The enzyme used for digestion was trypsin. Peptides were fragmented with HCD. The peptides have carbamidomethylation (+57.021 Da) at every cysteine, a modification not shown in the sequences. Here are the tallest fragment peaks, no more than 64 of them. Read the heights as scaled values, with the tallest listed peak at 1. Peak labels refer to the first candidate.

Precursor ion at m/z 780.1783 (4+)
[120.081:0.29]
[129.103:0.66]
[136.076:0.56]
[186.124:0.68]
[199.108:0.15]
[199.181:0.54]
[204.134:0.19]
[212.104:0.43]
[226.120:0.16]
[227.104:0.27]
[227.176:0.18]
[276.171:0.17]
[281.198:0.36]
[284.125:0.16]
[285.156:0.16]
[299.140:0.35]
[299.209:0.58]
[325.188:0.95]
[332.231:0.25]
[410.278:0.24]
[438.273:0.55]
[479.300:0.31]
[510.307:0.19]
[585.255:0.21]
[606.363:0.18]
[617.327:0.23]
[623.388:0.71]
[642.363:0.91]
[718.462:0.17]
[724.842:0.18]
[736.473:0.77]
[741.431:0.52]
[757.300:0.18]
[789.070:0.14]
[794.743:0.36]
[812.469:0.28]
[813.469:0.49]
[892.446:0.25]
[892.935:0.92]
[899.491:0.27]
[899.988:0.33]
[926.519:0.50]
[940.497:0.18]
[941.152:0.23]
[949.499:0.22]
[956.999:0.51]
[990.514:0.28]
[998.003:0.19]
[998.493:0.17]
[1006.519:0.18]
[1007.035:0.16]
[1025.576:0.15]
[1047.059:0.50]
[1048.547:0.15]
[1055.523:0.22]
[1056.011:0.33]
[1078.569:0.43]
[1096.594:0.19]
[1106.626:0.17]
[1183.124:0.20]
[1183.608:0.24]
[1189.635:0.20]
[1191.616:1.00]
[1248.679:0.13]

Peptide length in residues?
Residues: 29.

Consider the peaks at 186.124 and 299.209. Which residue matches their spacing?
gap=113.085; residue=leucine or isoleucine (L/I); residue mass=113.084

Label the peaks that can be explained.
204.134 y(2); 332.231 y(3); 479.300 y(4); 642.363 y(5); 741.431 y(6); 812.469 y(7); 926.519 y(8); 1025.576 y(9); 813.469 y(14)++; 899.491 y(16)++; 956.999 y(17)++; 1078.569 y(20)++; 1191.616 y(22)++; 794.743 y(22)+++; 940.497 y(26)+++; 186.124 b(2); 299.209 b(3); 510.307 b(5); 623.388 b(6); 736.473 b(7); 1106.626 b(11); 990.514 b(19)++; 1047.059 b(20)++; 1096.594 b(21)++; 129.103 y(1)-H2O; 281.198 b(3)-H2O; 606.363 b(6)-NH3; 718.462 b(7)-H2O; 199.108 int. PE-CO; 199.181 int. LL-CO; 212.104 int. PN; 227.104 int. PE; 227.176 int. LL; 276.171 int. FK; 284.125 int. PEG; 285.156 int. VNA; 325.188 int. IPN; 438.273 int. IPNL; 585.255 int. PEGSVD; 120.081 imm(F); 136.076 imm(Y); 899.988 y(16)++ 13C

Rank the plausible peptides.
GKIPNLLPEGSVDGDTRMVLVNAVYFKGK (0.99)

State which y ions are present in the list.
y2, y3, y4, y5, y6, y7, y8, y9, y14, y16, y17, y20, y22 and y26.